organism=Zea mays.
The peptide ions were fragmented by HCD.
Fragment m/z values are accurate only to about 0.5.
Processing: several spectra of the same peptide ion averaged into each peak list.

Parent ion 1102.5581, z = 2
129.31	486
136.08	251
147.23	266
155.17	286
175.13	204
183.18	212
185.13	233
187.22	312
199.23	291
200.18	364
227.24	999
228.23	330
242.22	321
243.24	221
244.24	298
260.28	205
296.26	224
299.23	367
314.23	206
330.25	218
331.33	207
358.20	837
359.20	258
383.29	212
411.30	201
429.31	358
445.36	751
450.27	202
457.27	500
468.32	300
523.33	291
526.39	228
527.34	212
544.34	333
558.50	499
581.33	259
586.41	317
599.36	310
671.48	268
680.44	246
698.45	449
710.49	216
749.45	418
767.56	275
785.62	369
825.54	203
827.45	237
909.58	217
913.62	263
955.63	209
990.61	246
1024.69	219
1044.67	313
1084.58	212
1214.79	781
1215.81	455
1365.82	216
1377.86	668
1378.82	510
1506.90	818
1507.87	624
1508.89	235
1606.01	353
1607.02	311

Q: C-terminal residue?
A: K = lysine.

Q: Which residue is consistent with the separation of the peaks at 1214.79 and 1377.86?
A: Gap of 163.07 observed, consistent with residue mass 163.06 for tyrosine (Y).

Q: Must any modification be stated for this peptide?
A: No, none.

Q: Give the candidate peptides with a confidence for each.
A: GPSPEMVEYIGMQNLINAIK [confident, 99%]

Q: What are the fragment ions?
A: 136.08 -> Imm-Y | 147.23 -> y1 | 155.17 -> b2 | 242.22 -> b3 | 260.28 -> y2 | 314.23 -> y3-NH3 | 331.33 -> y3 | 445.36 -> y4 | 450.27 -> b5-H2O | 468.32 -> b5 | 558.50 -> y5 | 581.33 -> b6-H2O | 599.36 -> b6 | 671.48 -> y6 | 680.44 -> b7-H2O | 698.45 -> b7 | 767.56 -> y7-H2O | 785.62 -> y7 | 827.45 -> b8 | 913.62 -> y8 | 990.61 -> b9 | 1044.67 -> y9 | 1214.79 -> y11 | 1215.81 -> y11 iso1 | 1377.86 -> y12 | 1378.82 -> y12 iso1 | 1506.90 -> y13 | 1507.87 -> y13 iso1 | 1606.01 -> y14 | 1607.02 -> y14 iso1

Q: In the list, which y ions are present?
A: y1, y2, y3, y4, y5, y6, y7, y8, y9, y11, y12, y13 and y14.

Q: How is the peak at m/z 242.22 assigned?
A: m/z 242.22 is due to b3, that is, the first 3 residues (GPS), charge 1+.